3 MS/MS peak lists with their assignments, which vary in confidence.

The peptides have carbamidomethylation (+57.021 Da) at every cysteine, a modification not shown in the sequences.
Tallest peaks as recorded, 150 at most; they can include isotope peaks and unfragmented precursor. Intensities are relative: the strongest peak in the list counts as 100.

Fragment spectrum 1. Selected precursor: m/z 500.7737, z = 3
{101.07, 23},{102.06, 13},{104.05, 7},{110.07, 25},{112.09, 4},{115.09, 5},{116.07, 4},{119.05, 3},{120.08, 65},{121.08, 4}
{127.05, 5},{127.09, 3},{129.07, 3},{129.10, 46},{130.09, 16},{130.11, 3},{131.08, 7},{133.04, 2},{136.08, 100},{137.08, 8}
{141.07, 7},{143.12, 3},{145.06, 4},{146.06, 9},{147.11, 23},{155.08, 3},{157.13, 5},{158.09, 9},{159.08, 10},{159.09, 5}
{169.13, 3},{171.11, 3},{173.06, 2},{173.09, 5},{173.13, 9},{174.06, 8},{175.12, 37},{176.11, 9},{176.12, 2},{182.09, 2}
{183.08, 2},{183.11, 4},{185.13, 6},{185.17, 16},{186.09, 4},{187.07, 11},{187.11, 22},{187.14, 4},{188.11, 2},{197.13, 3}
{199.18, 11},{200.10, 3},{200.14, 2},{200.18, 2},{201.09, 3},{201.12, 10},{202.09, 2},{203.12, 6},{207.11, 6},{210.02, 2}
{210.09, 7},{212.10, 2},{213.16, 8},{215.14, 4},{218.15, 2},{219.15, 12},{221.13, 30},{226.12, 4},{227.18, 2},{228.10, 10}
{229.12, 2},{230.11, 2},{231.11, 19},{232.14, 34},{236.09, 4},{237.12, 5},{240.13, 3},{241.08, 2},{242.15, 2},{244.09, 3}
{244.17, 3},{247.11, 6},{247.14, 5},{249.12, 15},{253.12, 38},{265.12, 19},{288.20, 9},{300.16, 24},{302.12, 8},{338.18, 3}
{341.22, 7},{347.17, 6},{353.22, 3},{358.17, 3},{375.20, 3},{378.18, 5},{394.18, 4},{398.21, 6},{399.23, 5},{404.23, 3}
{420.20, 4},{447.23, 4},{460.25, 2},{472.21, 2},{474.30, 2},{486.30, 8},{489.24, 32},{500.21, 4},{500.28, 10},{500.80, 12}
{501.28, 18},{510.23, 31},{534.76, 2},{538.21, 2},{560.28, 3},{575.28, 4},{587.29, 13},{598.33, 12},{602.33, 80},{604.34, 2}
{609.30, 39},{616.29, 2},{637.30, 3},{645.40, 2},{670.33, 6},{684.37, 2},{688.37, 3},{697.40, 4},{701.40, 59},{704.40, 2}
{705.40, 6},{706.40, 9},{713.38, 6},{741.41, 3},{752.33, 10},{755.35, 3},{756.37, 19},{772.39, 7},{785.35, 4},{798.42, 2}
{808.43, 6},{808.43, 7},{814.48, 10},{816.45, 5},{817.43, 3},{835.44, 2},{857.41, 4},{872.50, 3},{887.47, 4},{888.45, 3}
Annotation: none
Rank 1: unknown
Observed mass: 1499.299 Da

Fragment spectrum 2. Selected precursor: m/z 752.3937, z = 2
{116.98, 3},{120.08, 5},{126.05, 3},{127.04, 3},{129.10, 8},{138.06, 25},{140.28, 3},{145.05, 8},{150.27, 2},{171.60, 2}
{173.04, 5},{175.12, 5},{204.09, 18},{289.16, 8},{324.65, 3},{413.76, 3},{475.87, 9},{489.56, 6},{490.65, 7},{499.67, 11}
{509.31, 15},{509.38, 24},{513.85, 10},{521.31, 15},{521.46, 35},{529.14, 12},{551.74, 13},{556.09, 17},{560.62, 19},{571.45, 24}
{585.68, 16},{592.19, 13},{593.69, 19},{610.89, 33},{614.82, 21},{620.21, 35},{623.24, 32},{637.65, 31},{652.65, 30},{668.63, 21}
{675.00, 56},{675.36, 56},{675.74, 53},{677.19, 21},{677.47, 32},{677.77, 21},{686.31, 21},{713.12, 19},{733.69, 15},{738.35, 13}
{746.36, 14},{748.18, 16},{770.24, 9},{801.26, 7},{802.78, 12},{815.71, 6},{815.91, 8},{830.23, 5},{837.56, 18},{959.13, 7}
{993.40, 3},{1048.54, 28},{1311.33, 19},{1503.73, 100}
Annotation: none
Rank 1: none found
Observed mass: 1502.773 Da

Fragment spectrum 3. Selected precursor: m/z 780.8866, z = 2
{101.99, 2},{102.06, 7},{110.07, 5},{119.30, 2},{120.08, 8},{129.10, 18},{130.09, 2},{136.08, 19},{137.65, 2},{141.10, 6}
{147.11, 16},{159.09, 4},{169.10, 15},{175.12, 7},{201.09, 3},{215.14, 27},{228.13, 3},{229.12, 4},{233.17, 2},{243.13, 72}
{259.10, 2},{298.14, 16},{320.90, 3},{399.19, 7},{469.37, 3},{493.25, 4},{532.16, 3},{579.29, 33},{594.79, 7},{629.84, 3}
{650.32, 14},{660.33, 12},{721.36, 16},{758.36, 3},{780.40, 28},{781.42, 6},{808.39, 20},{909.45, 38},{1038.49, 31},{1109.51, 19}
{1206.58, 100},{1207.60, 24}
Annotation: none
Rank 1: no peptide assigned
Observed mass: 1559.759 Da

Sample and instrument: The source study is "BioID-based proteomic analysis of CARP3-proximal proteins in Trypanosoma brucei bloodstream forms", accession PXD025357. Taxonomy: Trypanosoma brucei. The study asks which proteins lie close to the flagellar tip protein CARP3, which is needed for social motility and tsetse fly salivary gland colonization in Trypanosoma brucei. The digest was prepared with trypsin. The data come from Q Exactive. Multiply charged fragments may be listed at their singly charged m/z, since the data were charge-deconvoluted.